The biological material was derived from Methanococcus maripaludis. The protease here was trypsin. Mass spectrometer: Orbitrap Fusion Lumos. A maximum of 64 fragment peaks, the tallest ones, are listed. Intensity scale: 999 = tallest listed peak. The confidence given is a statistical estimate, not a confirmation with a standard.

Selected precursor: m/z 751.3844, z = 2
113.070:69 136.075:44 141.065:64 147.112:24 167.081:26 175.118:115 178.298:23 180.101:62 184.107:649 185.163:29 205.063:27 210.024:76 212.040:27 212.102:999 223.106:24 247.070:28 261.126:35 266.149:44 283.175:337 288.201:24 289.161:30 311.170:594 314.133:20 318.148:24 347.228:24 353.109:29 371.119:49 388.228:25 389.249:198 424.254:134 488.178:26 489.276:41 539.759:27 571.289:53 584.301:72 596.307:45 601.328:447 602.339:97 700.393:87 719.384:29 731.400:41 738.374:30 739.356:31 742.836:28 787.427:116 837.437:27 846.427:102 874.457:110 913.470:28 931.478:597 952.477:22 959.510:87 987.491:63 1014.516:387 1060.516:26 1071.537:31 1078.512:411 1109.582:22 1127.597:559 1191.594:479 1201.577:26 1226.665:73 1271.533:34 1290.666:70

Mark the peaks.
y1 +R = 175.118; y2 +L = 288.201; y3 +T = 389.249; y5 +PD = 601.328; y6 +V = 700.393; y7 +S = 787.427; y8 +S = 874.457; y9 +G = 931.478; y10 +M(+15.99) = 1078.512; y10++ = 539.759; y11 +I = 1191.594; y11++ = 596.307; y12 +V = 1290.666; b1 +(+26.02)-N = 141.065; b2 +A = 212.102; b3 +V = 311.170; b4 +I = 424.254; b5 +M(+15.99) = 571.289; y5-NH3 = 584.301; y9-H2O = 913.470; y10-CH4SO = 1014.516; y11-CH4SO = 1127.597; y12-CH4SO = 1226.665; b8-CH4SO = 738.374; b9-CH4SO = 837.437; a1 = 113.070; a2 = 184.107; a3 = 283.175; precursor-CH4SO++ = 719.384; internal-M(+15.99)G = 205.063; internal-IM(+15.99) = 261.126; internal-PDT = 314.133; internal-IM(+15.99)G = 318.148

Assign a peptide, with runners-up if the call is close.
(+26.02)-NAVIM(+15.99)GSSVPDTLR
Est. probability: 0.90

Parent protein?
Rhodanese-related sulfurtransferase (HNP87_001293, A0A7J9NJJ9), residues 170 to 183 (shared; other genes: 2).

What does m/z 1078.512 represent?
m/z 1078.512 = y10; the last 10 residues (MGSSVPDTLR), charge 1+.